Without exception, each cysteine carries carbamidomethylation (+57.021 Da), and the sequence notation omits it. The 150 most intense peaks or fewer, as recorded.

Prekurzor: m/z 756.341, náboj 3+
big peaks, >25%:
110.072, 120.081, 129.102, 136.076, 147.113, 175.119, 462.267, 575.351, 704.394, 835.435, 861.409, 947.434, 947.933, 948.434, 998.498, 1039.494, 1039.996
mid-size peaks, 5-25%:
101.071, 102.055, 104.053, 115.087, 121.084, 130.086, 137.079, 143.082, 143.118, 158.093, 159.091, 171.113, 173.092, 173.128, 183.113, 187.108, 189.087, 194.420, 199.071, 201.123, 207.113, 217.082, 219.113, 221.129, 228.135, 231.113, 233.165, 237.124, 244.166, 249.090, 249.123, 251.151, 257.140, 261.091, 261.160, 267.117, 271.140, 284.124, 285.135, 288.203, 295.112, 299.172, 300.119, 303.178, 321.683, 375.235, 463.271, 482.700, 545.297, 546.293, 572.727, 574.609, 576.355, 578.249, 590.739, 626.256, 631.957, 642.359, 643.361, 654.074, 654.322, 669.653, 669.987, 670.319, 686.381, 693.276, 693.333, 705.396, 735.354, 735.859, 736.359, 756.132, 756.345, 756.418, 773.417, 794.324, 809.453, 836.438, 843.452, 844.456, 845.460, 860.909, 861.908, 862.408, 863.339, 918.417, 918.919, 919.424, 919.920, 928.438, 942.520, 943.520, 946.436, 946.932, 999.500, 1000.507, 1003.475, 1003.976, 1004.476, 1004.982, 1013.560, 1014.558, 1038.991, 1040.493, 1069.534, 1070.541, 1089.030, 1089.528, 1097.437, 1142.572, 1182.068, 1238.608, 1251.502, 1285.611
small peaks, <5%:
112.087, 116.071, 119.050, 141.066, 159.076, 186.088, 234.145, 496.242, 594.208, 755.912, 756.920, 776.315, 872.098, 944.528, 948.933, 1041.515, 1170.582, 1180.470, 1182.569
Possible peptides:
1. VTM(ox)TEDTSTDTAYMELSSLR (99%)
Mods: oxidation on M3 | Monoisotopic mass: 2265.9981 Da | Share of listed intensity explained: 37% | From protein: Immunoglobulin heavy variable 1-24 (IGHV1-24, A0A0C4DH33) | Location: 87-106 | Observed mass: 2266.001 Da | Residues the ladder does not order: V1-T2, M3-E5, S8-T9
Peak assignments: 175.119 (y1); 288.203 (y2); 375.235 (y3); 462.267 (y4); 575.351 (y5); 704.394 (y6); 835.435 (y7); 998.498 (y8); 1069.534 (y9); 1170.582 (y10); 1285.611 (y11); 201.123 (b2); 578.249 (b5); 693.276 (b6); 794.324 (b7); 1097.437 (b10); 158.093 (y1-17); 686.381 (y6-18); 183.113 (b2-18); 776.315 (b7-18); 863.339 (b8-18); 1180.470 (b11-18); 1251.502 (b12-18); 173.128 (a2); 756.345 (p(3+)); 102.055 (imm. E); 104.053 (imm. M); 112.087 (imm. R-17); 136.076 (imm. Y); 137.079 (imm. Y M+1); 463.271 (y4 M+1); 576.355 (y5 M+1); 705.396 (y6 M+1); 836.438 (y7 M+1); 999.500 (y8 M+1); 1000.507 (y8 M+2); 1070.541 (y9 M+1)

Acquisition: Source organism: Homo sapiens. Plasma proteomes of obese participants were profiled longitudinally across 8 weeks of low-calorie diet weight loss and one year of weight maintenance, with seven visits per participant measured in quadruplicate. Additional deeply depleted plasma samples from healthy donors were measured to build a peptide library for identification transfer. Conditions of this sample: material: blood plasma; clinical group: obesity; extract: undepleted plasma digest. Proteins were subjected to digestion with trypsin. Spectra were acquired by HCD fragmentation.